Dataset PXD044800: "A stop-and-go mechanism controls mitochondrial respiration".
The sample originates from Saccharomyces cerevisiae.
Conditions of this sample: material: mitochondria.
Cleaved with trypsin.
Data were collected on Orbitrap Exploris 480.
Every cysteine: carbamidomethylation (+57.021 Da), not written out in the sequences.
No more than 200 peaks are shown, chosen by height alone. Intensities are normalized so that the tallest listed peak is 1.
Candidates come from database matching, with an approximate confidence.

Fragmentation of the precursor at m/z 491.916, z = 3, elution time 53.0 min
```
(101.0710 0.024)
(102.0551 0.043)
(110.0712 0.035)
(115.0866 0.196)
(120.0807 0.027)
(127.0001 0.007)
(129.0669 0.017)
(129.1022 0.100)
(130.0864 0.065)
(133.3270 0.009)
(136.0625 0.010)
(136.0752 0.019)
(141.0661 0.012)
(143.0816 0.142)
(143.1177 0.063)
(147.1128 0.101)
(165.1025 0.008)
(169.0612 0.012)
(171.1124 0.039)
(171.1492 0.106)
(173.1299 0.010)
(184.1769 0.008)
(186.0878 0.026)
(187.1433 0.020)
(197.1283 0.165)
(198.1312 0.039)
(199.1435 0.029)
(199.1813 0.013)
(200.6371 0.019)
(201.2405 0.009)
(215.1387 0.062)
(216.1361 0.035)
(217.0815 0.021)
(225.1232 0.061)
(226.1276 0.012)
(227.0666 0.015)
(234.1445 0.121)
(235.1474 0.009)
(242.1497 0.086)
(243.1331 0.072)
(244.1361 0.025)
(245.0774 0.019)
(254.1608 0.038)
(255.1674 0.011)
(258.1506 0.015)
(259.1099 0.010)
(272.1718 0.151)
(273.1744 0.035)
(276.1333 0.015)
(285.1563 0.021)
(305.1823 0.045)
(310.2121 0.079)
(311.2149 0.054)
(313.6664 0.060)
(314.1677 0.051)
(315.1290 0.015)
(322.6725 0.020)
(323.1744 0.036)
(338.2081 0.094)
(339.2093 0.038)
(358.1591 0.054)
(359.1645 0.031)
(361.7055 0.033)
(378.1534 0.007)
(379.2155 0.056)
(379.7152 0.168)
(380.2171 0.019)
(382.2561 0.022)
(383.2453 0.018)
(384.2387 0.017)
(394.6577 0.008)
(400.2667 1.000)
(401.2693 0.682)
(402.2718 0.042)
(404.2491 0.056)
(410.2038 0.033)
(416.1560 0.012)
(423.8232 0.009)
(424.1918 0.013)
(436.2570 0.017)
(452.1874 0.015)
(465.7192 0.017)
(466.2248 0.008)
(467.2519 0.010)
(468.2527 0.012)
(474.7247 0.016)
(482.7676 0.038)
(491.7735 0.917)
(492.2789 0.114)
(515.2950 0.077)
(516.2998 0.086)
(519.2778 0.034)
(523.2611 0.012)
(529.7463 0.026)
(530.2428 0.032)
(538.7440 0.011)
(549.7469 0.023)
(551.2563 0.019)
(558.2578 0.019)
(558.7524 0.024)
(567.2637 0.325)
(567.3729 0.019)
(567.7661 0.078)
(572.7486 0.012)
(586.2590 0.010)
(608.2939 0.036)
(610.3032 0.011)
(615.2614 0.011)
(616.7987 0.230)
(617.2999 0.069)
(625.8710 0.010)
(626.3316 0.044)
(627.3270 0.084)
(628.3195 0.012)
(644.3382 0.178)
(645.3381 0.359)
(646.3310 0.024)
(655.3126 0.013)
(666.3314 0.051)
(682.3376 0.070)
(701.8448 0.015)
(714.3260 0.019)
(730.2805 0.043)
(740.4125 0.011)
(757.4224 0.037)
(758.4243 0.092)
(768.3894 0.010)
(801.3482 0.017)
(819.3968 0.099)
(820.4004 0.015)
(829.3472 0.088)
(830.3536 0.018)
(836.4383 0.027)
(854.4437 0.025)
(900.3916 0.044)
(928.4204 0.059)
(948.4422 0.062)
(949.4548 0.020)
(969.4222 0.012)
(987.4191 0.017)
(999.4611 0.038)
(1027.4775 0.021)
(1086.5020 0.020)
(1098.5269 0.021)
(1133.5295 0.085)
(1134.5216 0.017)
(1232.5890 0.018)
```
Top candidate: AAVVGQEHYDVASK - very strong
Mods: none
Chemical formula: C64H100N18O22
Monoisotopic mass: 1472.7260 Da
Matched intensity: 27%
Bond coverage: 12 of 13
Source protein: ATP synthase subunit beta, mitochondrial (ATP2, P00830)
Location: 393-406
Organism: Saccharomyces cerevisiae
Observed mass: 1472.726 Da
Termini: one end was not made by the enzyme
Order not shown by the fragments: G5-Q6
Peak identities: 147.1128 is y1, 234.1445 is y2, 305.1823 is y3, 404.2491 is y4, 519.2778 is y5, 682.3376 is y6, 819.3968 is y7, 410.2038 is y7^2, 948.4422 is y8, 474.7247 is y8^2, 1133.5295 is y10, 567.2637 is y10^2, 1232.5890 is y11, 616.7987 is y11^2, 666.3314 is y12^2, 701.8448 is y13^2, 143.0816 is b2, 242.1497 is b3, 129.1022 is y1-18, 130.0864 is y1-17, 216.1361 is y2-18, 465.7192 is y8-18^2, 529.7463 is y9-18^2, 530.2428 is y9-17^2, 558.2578 is y10-18^2, 558.7524 is y10-17^2, 655.3126 is b13-18^2, 115.0866 is a2, 285.1563 is internal VGQ, 315.1290 is internal GQE, 416.1560 is internal HYD, 452.1874 is internal GQEH, 101.0710 is imm(Q), 102.0551 is imm(E), 110.0712 is imm(H), 136.0752 is imm(Y), 235.1474 is y2+i, 466.2248 is y8-18^2+i, 567.7661 is y10^2+i, 617.2999 is y11^2+i, 820.4004 is y7+i